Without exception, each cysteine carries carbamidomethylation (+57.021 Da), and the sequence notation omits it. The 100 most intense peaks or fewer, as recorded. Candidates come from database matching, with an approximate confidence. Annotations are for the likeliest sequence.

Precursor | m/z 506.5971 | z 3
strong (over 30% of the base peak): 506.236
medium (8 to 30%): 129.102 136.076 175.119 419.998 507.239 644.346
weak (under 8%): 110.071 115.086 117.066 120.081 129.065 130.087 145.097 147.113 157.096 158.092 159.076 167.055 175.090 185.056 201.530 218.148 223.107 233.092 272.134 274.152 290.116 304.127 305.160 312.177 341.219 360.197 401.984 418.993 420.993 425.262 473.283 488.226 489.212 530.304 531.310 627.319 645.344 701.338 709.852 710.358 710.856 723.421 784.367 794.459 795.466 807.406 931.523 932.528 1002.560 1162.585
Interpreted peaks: 110.071 [imm(H)], 129.102 [a2], 157.096 [b2], 158.092 [y1-17], 175.119 [y1], 312.177 [y2], 341.219 [internal VQL], 425.262 [y3], 701.338 [y13-17^2], 709.852 [y13^2], 710.358 [y13^2 isotope], 710.856 [y13^2 2nd isotope], 723.421 [y6], 794.459 [y7], 795.466 [y7 isotope], 931.523 [y8], 932.528 [y8 isotope], 1002.560 [y9], 1162.585 [y10]
First choice: VGAQCAHAAVQLHR
ID confidence: 0.99
Chemical formula: C63H104N24O18S; Calculated monoisotopic mass: 1516.7681 Da; Matched intensity: 25%; Bond coverage: 10 of 13; Measured neutral mass: 1516.769 Da

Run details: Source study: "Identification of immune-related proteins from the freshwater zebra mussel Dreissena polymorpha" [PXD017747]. organism=Dreissena polymorpha. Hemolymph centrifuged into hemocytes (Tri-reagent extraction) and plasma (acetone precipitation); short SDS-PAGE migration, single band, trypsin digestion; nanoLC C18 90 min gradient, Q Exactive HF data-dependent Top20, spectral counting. Protein cleavage by trypsin. The measurements were made on Q Exactive HF.